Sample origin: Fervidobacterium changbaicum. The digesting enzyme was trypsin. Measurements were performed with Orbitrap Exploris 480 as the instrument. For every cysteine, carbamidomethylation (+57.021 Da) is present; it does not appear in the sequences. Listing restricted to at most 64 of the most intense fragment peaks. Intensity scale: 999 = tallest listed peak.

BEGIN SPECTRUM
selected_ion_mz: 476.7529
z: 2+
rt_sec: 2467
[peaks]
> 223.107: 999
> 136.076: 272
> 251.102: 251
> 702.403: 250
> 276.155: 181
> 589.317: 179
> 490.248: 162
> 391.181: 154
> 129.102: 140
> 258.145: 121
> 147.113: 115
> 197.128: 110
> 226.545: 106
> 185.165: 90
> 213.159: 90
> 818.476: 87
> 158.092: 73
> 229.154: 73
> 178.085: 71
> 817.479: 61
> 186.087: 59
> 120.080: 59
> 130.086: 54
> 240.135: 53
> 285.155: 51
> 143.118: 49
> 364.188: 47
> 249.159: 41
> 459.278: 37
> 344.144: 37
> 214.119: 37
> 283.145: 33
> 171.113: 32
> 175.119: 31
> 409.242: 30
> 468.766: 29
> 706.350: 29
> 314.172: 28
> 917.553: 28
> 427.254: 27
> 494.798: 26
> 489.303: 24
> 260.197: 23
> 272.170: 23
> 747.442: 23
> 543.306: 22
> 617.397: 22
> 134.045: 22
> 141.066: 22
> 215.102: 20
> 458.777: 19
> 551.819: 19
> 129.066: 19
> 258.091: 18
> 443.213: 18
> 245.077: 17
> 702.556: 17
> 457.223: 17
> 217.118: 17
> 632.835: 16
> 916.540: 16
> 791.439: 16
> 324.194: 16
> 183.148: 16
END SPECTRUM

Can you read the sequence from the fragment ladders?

Precursor neutral mass is 951.491 Da (m/z 476.7529, charge state 2+).

Start at 19.018 (water plus a proton) and follow the y series from the C-terminus:
y1 147.113: +128.095 = K
y2 276.155: +129.042 = E
y3 391.181: +115.026 = D
y4 490.248: +99.067 = V
y5 589.317: +99.069 = V
y6 702.403: +113.086 = L/I
Last y -> MH+ (whole peptide): 250.10 = a gap consistent with S + Y

b series, N-terminal residue first, counted from a proton (1.007):
b2 251.102: +250.095 = a gap consistent with S + Y
b3 364.188: +113.086 = L/I

These steps get as far as {250.095}LVVDEK, leaving the gaps open. I and L are not distinguished.

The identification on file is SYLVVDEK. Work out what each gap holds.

250.095: SY, 250.095 by calculation
Whole peptide: calculated 951.491 Da, measured 951.491.

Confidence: firm
Assignments: 129.10 y1-H2O; 130.09 y1-NH3; 136.08 immonium Y; 147.11 y1; 185.17 int LV-CO; 213.16 int LV; 215.10 int VD; 223.11 a2; 245.08 int DE; 251.10 b2; 258.15 y2-H2O; 276.16 y2; 314.17 int VVD; 344.14 int VDE; 364.19 b3; 391.18 y3; 427.25 int LVVD; 443.21 int VVDE; 490.25 y4; 589.32 y5; 702.40 y6